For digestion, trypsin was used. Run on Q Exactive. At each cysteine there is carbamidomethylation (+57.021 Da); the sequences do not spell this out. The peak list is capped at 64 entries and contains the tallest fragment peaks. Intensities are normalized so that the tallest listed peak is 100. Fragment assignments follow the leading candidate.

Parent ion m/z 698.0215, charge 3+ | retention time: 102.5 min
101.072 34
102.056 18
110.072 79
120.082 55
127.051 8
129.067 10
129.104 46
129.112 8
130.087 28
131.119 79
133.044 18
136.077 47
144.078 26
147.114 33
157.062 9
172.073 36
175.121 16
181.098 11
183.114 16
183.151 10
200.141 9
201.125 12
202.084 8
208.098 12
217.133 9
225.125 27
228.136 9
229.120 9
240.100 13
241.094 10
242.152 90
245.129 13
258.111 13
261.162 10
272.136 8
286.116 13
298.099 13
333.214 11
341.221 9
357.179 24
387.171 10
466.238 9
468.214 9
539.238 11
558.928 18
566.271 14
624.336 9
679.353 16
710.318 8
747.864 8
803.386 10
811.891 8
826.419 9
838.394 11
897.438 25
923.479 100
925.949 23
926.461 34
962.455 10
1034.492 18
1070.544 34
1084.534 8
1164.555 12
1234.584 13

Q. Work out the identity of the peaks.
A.
m/z 147.11: y1
m/z 333.21: y3
m/z 624.34: y5
m/z 897.44: y8
m/z 1034.49: y9
m/z 1234.58: y11
m/z 747.86: y13^2
m/z 811.89: y14^2
m/z 925.95: y16^2
m/z 242.15: b2
m/z 341.22: b3
m/z 129.10: y1-18
m/z 130.09: y1-17
m/z 803.39: y14-17^2
m/z 225.13: b2-17
m/z 357.18: internal QVE
m/z 101.07: immonium Q
m/z 102.06: immonium E
m/z 110.07: immonium H
m/z 120.08: immonium F
m/z 136.08: immonium Y

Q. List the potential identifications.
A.
1) LQVEQFLAEHGSEYQSVK (99%)

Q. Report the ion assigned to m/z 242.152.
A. The peak at m/z 242.152 belongs to b2, i.e. the first 2 residues (LQ), charge 1+.

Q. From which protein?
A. Procollagen-lysine,2-oxoglutarate 5-dioxygenase 1 (Plod1, Q9R0E2), residues 332 to 349; number of other genes with the same peptide: 1.

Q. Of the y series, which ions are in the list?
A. y1, y3, y5, y8, y9, y11, y13, y14 and y16.

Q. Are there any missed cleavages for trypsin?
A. No.